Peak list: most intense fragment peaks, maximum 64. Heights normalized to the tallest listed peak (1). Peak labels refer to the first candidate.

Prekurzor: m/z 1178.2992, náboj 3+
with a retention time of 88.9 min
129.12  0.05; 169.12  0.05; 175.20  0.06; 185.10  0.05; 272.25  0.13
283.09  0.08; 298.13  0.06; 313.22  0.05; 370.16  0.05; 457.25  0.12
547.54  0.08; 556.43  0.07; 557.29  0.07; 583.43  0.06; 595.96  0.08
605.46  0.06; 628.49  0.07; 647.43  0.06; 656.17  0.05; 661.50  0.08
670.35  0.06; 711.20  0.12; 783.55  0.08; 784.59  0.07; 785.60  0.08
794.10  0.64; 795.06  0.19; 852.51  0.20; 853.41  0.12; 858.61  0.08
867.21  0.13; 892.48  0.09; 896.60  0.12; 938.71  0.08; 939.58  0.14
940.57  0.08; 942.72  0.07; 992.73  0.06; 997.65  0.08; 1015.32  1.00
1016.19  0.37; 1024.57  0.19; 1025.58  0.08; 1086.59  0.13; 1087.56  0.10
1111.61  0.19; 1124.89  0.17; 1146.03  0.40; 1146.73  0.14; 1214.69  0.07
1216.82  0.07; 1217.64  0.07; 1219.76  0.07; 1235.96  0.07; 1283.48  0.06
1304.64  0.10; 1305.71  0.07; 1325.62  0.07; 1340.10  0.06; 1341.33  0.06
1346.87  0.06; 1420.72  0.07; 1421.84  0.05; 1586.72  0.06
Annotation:
175.20	y1 +R
272.25	y2 +P
457.25	y4 +GQ
852.51	y8
939.58	y9 +S
1086.59	y10 +F
1217.64	y11 +M
1304.64	y12 +S
1586.72	y15 +PGQ
794.10	y15(2+)
942.72	y18(2+) +TPV
583.43	b5
670.35	b6 +S
783.55	b7 +L
896.60	b8 +L
1024.57	b9 +Q
1111.61	b10 +S
556.43	b10(2+)
661.50	b12(2+) +PL
1420.72	b13 +V
711.20	b13(2+)
1341.33	b26(2+)
595.96	b11-H2O(2+)
867.21	b17-H2O(2+)
129.12	a1
853.41	y8 M+1
940.57	y9 M+1
1025.58	b9 M+1
1087.56	y10 M+1
1305.71	y12 M+1
1421.84	b13 M+1
Proposed peptide: RQANISLLQSPLVGATTPVPGQSMFSPANIGQPR (near certain)
Mods: none; Chemical formula: C154H254N46O47S; Monoisotopic mass: 3531.8620 Da; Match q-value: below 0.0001; Species: Mus musculus; Stretches of unproven order: R1-I5, P11-L12, G14-T16, T17-V19, P20-Q22, P27-I30, G31-Q32

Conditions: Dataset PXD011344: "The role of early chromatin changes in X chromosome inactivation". This one is from Mus musculus. Conditions of this sample: strain: TX1072 female embryonic stem cell line or derived clone; material: embryonic stem cell nuclear extract; extract: anti-FLAG immunoprecipitation, on-bead digest. Protein digestion was performed with trypsin. The instrument in this experiment was Orbitrap Fusion; ions were fragmented by HCD. Low-resolution MS/MS; allow 0.5 m/z on fragment masses.